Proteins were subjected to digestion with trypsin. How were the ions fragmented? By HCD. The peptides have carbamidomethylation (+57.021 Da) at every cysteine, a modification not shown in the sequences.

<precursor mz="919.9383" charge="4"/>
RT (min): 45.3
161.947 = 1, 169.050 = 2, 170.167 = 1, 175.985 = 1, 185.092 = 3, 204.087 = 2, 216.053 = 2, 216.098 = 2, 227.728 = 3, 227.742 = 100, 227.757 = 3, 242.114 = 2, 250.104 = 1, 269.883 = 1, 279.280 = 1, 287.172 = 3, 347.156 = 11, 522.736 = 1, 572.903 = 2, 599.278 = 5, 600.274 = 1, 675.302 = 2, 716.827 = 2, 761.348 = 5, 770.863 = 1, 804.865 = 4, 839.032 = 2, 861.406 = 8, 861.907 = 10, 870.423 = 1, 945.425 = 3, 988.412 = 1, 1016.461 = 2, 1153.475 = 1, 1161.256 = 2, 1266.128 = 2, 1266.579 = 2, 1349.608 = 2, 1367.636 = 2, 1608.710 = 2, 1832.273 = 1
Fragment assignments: 250.10 = y3 +SGS; 347.16 = y4 +P; 761.35 = y8; 945.43 = y10 +PS; 1016.46 = y11 +A; 600.27 = b7-H2O
Candidate: TEAGATSVLTQMADQSTEPALSQIVMAPSSQAQPSGS
Assignment confidence: 60%
Observed mass: 3675.724 Da